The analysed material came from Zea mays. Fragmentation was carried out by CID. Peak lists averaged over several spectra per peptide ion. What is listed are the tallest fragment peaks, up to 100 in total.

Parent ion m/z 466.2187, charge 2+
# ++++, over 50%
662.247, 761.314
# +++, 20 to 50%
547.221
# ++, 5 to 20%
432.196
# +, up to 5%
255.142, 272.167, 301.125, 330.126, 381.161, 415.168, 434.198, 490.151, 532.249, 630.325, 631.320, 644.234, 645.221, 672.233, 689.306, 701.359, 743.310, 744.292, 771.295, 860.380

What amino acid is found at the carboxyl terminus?
Arginine, R.

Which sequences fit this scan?
AVVDDC[Carbamidomethyl]PR (prob. 99%)

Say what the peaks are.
[(255.14, "y2-NH3"), (272.17, "y2"), (330.13, "VDD internal"), (381.16, "y6++"), (415.17, "y3-NH3"), (432.20, "y3"), (490.15, "VDDC[Carbamidomethyl] internal"), (547.22, "y4"), (644.23, "y5-H2O"), (645.22, "y5-NH3"), (662.25, "y5"), (743.31, "y6-H2O"), (744.29, "y6-NH3"), (761.31, "y6"), (860.38, "y7")]

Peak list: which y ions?
y2, y3, y4, y5, y6 and y7.

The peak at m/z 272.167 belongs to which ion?
m/z 272.167 represents y2, namely the last 2 residues (PR), charge 1+.